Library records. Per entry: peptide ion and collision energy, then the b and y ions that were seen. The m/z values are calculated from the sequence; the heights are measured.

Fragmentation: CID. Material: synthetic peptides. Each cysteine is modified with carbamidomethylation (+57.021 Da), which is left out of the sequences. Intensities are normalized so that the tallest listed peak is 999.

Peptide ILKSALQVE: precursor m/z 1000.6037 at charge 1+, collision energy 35
```text
    mz=853.551, abundance=999, assignment=b8
    mz=754.482, abundance=400, assignment=b7
    mz=626.424, abundance=280, assignment=b6
    mz=774.436, abundance=140, assignment=y7
    mz=513.340, abundance=70, assignment=b5
    mz=355.270, abundance=20, assignment=b3
    mz=442.302, abundance=20, assignment=b4
    mz=646.341, abundance=20, assignment=y6
    mz=887.520, abundance=10, assignment=y8
```

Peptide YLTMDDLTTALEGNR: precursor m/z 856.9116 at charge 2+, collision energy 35
```text
    mz=760.395, abundance=999, assignment=y7
    mz=588.310, abundance=933, assignment=y5
    mz=659.347, abundance=868, assignment=y6
    mz=475.226, abundance=802, assignment=y4
    mz=974.527, abundance=618, assignment=y9
    mz=1204.580, abundance=605, assignment=y11
    mz=1089.553, abundance=579, assignment=y10
    mz=346.183, abundance=434, assignment=y3
    mz=1436.669, abundance=408, assignment=y13
    mz=739.297, abundance=368, assignment=b6
    mz=718.838, abundance=342, assignment=y13++
    mz=1335.621, abundance=302, assignment=y12
    mz=953.428, abundance=276, assignment=b8
    mz=1125.513, abundance=276, assignment=b10
    mz=1238.597, abundance=263, assignment=b11
    mz=1367.640, abundance=210, assignment=b12
    mz=624.270, abundance=171, assignment=b5
    mz=861.442, abundance=171, assignment=y8
    mz=378.202, abundance=131, assignment=b3
    mz=1054.476, abundance=131, assignment=b9
    mz=775.380, abundance=105, assignment=y14++
    mz=545.280, abundance=92, assignment=y10++
    mz=668.314, abundance=66, assignment=y12++
    mz=1538.704, abundance=66, assignment=b14
    mz=277.155, abundance=53, assignment=b2
    mz=1424.661, abundance=39, assignment=b13
    mz=289.162, abundance=26, assignment=y2
    mz=487.767, abundance=26, assignment=y9++
    mz=509.243, abundance=26, assignment=b4
    mz=602.794, abundance=26, assignment=y11++
    mz=1549.753, abundance=13, assignment=y14
```

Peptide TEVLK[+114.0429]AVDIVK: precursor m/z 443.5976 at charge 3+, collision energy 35
```text
    mz=549.848, abundance=999, assignment=y9++
    mz=474.292, abundance=549, assignment=y4
    mz=500.313, abundance=509, assignment=y8++
    mz=644.398, abundance=480, assignment=y6
    mz=573.361, abundance=430, assignment=y5
    mz=231.098, abundance=410, assignment=b2
    mz=330.166, abundance=410, assignment=b3
    mz=343.198, abundance=260, assignment=b5++
    mz=428.250, abundance=230, assignment=b7++
    mz=359.265, abundance=110, assignment=y3
    mz=378.716, abundance=70, assignment=b6++
    mz=756.425, abundance=70, assignment=b6
    mz=147.113, abundance=50, assignment=y1
    mz=246.181, abundance=50, assignment=y2
    mz=322.703, abundance=50, assignment=y6++
    mz=542.306, abundance=50, assignment=b9++
    mz=614.369, abundance=50, assignment=y10++
    mz=685.388, abundance=50, assignment=b5
    mz=287.184, abundance=40, assignment=y5++
    mz=886.536, abundance=40, assignment=y7
    mz=485.764, abundance=30, assignment=b8++
    mz=591.840, abundance=20, assignment=b10++
    mz=237.650, abundance=10, assignment=y4++
    mz=1083.604, abundance=10, assignment=b9
```

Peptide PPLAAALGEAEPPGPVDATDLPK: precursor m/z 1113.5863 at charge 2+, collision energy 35
```text
    mz=1206.636, abundance=999, assignment=y12
    mz=1020.536, abundance=779, assignment=b11
    mz=1012.531, abundance=150, assignment=y10
    mz=1592.780, abundance=130, assignment=y16
    mz=891.493, abundance=110, assignment=b10
    mz=1406.716, abundance=110, assignment=y14
    mz=820.456, abundance=100, assignment=b9
    mz=634.392, abundance=80, assignment=b7
    mz=644.361, abundance=60, assignment=y6
    mz=1335.679, abundance=60, assignment=y13
    mz=521.308, abundance=50, assignment=b6
    mz=888.954, abundance=50, assignment=y18++
    mz=1869.923, abundance=50, assignment=b20
    mz=1983.007, abundance=50, assignment=b21
    mz=955.509, abundance=40, assignment=y9
    mz=1582.811, abundance=40, assignment=b17
    mz=1705.864, abundance=40, assignment=y17
    mz=379.234, abundance=30, assignment=b4
    mz=450.271, abundance=30, assignment=b5
    mz=1271.663, abundance=30, assignment=b14
    mz=1535.759, abundance=30, assignment=y15
    mz=357.250, abundance=20, assignment=y3
    mz=573.324, abundance=20, assignment=y5
    mz=691.414, abundance=20, assignment=b8
    mz=759.388, abundance=20, assignment=y7
    mz=1467.784, abundance=20, assignment=b16
    mz=1776.901, abundance=20, assignment=y18
    mz=1065.060, abundance=10, assignment=y22++
    mz=1847.938, abundance=10, assignment=y19
```

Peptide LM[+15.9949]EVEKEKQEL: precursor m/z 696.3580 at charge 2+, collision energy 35
```text
    mz=630.811, abundance=999, assignment=b10++
    mz=1131.589, abundance=733, assignment=y9
    mz=639.816, abundance=666, assignment=y10++
    mz=566.289, abundance=633, assignment=b9++
    mz=903.478, abundance=533, assignment=y7
    mz=1003.513, abundance=533, assignment=b8
    mz=390.169, abundance=433, assignment=b3
    mz=774.436, abundance=433, assignment=y6
    mz=646.341, abundance=366, assignment=y5
    mz=517.298, abundance=333, assignment=y4
    mz=489.238, abundance=300, assignment=b4
    mz=261.145, abundance=233, assignment=y2
    mz=875.418, abundance=233, assignment=b7
    mz=618.280, abundance=166, assignment=b5
    mz=389.203, abundance=133, assignment=y3
    mz=1002.547, abundance=133, assignment=y8
    mz=501.777, abundance=67, assignment=y8++
    mz=746.375, abundance=67, assignment=b6
```